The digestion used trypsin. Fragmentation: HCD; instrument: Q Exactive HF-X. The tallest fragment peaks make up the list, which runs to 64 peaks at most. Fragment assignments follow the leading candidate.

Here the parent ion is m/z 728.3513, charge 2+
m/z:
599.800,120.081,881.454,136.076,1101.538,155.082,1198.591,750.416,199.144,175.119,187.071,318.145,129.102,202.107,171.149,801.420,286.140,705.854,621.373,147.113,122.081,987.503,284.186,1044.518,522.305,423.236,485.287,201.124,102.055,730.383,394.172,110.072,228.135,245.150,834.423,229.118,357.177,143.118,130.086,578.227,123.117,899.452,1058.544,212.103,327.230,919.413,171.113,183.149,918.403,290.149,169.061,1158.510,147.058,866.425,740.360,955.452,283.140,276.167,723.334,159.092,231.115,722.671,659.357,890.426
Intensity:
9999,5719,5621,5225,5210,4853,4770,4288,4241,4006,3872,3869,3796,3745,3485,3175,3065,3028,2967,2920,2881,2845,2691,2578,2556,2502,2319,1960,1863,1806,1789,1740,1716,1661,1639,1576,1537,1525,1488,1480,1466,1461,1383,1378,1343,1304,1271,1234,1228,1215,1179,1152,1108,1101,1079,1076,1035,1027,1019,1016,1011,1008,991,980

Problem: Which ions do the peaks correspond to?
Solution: y1 +R (175.119) | y2 +T (276.167) | y3 +F (423.236) | y4 +V (522.305) | y5 +V (621.373) | y6 +E (750.416) | y7 +M (881.454) | y8 +Y (1044.518) | y9 +G (1101.538) | y10 +P (1198.591) | y10 2+ (599.800) | b2 +EG (187.071) | b2-H2O (169.061) | b5-H2O (394.172) | a1 (102.055) | int. PG (155.082) | int. VV-CO (171.149) | int. VV (199.144) | int. EV-CO (201.124) | int. EV (229.118) | int. GAPG (283.140) | int. PGY (318.145) | int. PGYME (578.227) | F immonium (120.081) | Y immonium (136.076)

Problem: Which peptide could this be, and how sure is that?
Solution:
#1 EGAPGYMEVVFTR (confidence 99%)